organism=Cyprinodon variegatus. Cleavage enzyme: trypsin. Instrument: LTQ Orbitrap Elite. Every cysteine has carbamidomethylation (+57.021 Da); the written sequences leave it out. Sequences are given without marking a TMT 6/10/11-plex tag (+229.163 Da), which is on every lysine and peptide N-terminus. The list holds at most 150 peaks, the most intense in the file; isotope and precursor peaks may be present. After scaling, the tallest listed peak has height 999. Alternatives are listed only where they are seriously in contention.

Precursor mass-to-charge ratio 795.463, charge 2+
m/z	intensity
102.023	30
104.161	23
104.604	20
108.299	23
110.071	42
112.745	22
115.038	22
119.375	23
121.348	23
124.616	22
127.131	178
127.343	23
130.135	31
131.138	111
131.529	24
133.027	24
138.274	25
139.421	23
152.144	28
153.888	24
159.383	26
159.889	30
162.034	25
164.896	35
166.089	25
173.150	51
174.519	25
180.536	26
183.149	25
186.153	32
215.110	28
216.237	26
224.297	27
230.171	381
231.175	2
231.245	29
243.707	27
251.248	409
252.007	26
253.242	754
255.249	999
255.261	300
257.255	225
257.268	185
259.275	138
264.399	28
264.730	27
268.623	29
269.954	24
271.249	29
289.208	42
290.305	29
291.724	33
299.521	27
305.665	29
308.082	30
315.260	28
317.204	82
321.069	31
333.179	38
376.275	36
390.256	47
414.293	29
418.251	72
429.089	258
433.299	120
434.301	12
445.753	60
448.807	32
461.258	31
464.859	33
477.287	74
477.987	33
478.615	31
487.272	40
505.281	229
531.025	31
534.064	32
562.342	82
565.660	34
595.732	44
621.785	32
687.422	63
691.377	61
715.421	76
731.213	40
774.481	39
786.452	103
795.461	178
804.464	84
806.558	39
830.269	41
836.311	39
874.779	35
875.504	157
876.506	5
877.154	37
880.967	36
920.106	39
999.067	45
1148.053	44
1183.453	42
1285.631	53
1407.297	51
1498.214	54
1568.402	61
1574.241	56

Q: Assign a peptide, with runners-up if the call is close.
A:
1. STSPIALEEGK 99%

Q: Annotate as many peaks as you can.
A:
127.131,reporter
130.135,reporter
131.138,reporter
230.171,tag ion
231.175,tag ion+i
289.208,a1
317.204,b1
376.275,y1
390.256,a2
418.251,b2
433.299,y2
434.301,y2+i
477.287,a3
487.272,b3-H2O
505.281,b3
562.342,y3
687.422,a5
691.377,y4
715.421,b5
786.452,b6
795.461,p^2
804.464,y5
875.504,y6
876.506,y6+i

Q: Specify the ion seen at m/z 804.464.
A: m/z 804.464 is identified as y5, representing the last 5 residues (LEEGK), charge 1+.

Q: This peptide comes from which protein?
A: Sushi domain-containing protein (A0A3Q2FMZ8), residues 222 to 232.

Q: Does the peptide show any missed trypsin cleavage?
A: Missed sites: 0.

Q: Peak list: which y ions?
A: y1, y2, y3, y4, y5 and y6.